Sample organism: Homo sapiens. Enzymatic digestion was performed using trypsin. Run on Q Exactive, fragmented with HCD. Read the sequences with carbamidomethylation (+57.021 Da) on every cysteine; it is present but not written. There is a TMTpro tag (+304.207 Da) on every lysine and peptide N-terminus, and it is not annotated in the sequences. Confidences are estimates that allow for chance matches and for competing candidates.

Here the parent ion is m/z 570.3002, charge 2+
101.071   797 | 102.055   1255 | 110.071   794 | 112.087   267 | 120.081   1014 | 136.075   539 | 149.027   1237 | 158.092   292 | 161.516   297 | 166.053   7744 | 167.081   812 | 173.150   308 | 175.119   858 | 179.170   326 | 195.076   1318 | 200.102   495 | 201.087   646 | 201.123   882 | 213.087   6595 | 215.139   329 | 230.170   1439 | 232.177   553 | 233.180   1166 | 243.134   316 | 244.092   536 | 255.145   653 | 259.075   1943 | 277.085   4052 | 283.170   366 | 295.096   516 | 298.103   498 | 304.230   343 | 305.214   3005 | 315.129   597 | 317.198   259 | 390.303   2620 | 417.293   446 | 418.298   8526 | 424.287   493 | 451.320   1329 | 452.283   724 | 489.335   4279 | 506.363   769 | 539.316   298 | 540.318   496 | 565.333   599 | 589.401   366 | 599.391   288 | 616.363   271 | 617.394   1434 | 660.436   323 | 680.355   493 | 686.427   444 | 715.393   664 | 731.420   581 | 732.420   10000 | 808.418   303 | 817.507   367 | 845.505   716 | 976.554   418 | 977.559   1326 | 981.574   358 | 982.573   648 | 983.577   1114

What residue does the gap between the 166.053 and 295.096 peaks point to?
Between the peaks lies a gap of 129.043, matching glutamate (E), for which the residue mass is 129.043.

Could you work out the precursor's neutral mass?
First m/z − 1.00728, then × 2: 1138.586 Da.

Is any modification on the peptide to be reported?
Yes, oxidation on M7.

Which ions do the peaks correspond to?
{"imm. Q": 101.071, "imm. E": 102.055, "y1": 166.053, "int(AQ)": 200.102, "int(LE-CO)": 215.139, "int(LE)": 243.134, "int(QD)": 244.092, "y2-H2O": 277.085, "y2": 295.096, "whole tag": 305.214, "int(AQD)": 315.129, "a1": 390.303, "b1": 418.298, "b2": 489.335, "a3": 589.401, "b3": 617.394, "b4-NH3": 715.393, "b4": 732.420, "a5": 817.507, "b5": 845.505}

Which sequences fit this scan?
IAQDLEM[Oxidation] (0.99)

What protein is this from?
Moesin (MSN, P26038), residues 194 to 200 (shared; other genes: 3).